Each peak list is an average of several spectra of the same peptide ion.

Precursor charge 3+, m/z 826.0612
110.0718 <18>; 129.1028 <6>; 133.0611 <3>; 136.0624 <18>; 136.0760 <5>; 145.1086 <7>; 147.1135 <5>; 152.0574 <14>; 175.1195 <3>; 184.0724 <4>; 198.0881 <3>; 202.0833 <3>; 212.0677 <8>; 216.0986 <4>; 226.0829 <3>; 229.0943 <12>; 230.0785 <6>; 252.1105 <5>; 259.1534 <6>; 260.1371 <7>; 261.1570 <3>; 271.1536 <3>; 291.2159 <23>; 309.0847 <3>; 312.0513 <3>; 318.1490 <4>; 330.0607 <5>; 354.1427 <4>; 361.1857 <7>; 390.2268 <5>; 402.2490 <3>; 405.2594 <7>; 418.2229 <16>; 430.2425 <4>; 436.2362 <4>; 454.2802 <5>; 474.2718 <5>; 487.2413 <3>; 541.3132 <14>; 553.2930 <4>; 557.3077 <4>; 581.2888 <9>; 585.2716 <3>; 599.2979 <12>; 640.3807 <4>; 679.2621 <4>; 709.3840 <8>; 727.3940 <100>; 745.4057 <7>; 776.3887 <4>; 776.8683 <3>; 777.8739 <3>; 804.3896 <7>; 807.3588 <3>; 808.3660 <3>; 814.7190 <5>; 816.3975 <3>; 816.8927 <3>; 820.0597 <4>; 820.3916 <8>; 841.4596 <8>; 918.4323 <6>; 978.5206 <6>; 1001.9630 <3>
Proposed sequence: [iTRAQ4plex]-DTITNDNHNNNTHNSVSYK[iTRAQ4plex]
Est. probability: 0.99
Competing matches: none in contention
Molecular formula: C96[13C]6H158N32[15N]2O38
Backbone bonds with an ion: 12 of 18
Explained peaks:
110.0718 <18> = immonium H; 129.1028 <6> = none; 133.0611 <3> = none; 136.0624 <18> = none; 136.0760 <5> = immonium Y; 145.1086 <7> = cleaved tag; 147.1135 <5> = none; 152.0574 <14> = none; 175.1195 <3> = none; 184.0724 <4> = internal NS-18; 198.0881 <3> = internal TN-18; 202.0833 <3> = internal NS; 212.0677 <8> = none; 216.0986 <4> = internal TN; 226.0829 <3> = none; 229.0943 <12> = internal NN; 230.0785 <6> = internal ND; 252.1105 <5> = internal NH; 259.1534 <6> = none; 260.1371 <7> = b_1; 261.1570 <3> = none; 271.1536 <3> = none; 291.2159 <23> = y_1; 309.0847 <3> = none; 312.0513 <3> = none; 318.1490 <4> = none; 330.0607 <5> = none; 354.1427 <4> = none; 361.1857 <7> = b_2; 390.2268 <5> = none; 402.2490 <3> = none; 405.2594 <7> = none; 418.2229 <16> = none; 430.2425 <4> = none; 436.2362 <4> = none; 454.2802 <5> = y_2; 474.2718 <5> = b_3; 487.2413 <3> = none; 541.3132 <14> = y_3; 553.2930 <4> = none; 557.3077 <4> = b_4-18; 581.2888 <9> = none; 585.2716 <3> = b_9^2; 599.2979 <12> = none; 640.3807 <4> = y_4; 679.2621 <4> = none; 709.3840 <8> = none; 727.3940 <100> = none; 745.4057 <7> = none; 776.3887 <4> = a_6; 776.8683 <3> = none; 777.8739 <3> = none; 804.3896 <7> = b_6; 807.3588 <3> = none; 808.3660 <3> = none; 814.7190 <5> = none; 816.3975 <3> = none; 816.8927 <3> = none; 820.0597 <4> = parent-18^3; 820.3916 <8> = parent-17^3; 841.4596 <8> = y_6; 918.4323 <6> = b_7; 978.5206 <6> = y_7; 1001.9630 <3> = y_16^2

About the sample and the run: The sample material stems from Plasmodium falciparum. The peptide ions were fragmented by HCD.